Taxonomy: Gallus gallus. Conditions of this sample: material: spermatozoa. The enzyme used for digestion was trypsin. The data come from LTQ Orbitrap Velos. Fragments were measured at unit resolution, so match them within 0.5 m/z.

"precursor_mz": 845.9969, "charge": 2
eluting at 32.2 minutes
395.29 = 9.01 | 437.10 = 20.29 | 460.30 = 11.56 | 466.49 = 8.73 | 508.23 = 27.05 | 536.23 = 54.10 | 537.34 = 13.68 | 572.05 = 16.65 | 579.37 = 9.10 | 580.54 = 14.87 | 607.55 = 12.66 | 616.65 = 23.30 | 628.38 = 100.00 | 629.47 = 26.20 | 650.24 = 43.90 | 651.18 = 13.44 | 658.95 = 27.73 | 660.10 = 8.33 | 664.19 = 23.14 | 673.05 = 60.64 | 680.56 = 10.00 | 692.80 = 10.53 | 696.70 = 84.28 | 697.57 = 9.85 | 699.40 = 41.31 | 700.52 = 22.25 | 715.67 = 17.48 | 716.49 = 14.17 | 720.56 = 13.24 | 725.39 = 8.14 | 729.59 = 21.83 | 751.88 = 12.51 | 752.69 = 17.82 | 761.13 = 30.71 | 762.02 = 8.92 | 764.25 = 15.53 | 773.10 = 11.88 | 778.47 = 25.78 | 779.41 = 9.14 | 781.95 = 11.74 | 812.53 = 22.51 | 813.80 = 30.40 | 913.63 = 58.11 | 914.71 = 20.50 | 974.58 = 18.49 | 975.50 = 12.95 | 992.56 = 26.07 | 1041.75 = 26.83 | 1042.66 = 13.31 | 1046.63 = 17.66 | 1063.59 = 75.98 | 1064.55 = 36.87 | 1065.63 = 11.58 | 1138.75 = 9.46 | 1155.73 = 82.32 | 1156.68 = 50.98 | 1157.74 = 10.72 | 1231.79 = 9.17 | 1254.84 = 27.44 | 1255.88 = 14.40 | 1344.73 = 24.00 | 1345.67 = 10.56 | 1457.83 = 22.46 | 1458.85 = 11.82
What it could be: {"AVEHVNKTIAPALISK": "99%"}
Mods: none
Calculated mass: 1689.9778 Da
Precursor mass error: +0.9 ppm
Bonds covered: 13 of 15
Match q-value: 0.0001
Matched peaks:
437.10: b4
460.30: y4
508.23: a5
536.23: b5
537.34: b5 iso1
628.38: y6
629.47: y6 iso1
650.24: b6
651.18: b6 iso1
673.05: b13(2+)
696.70: y13(2+)
699.40: y7
700.52: y7 iso1
729.59: b14(2+)
761.13: y14(2+)
773.10: b15(2+)
778.47: b7
779.41: b7 iso1
812.53: y8
913.63: y9
914.71: y9 iso1
974.58: b9-H2O
992.56: b9
1041.75: y10
1042.66: y10 iso1
1046.63: b10-NH3
1063.59: b10
1064.55: b10 iso1
1155.73: y11
1156.68: y11 iso1
1231.79: b12
1254.84: y12
1255.88: y12 iso1
1344.73: b13
1345.67: b13 iso1
1457.83: b14
1458.85: b14 iso1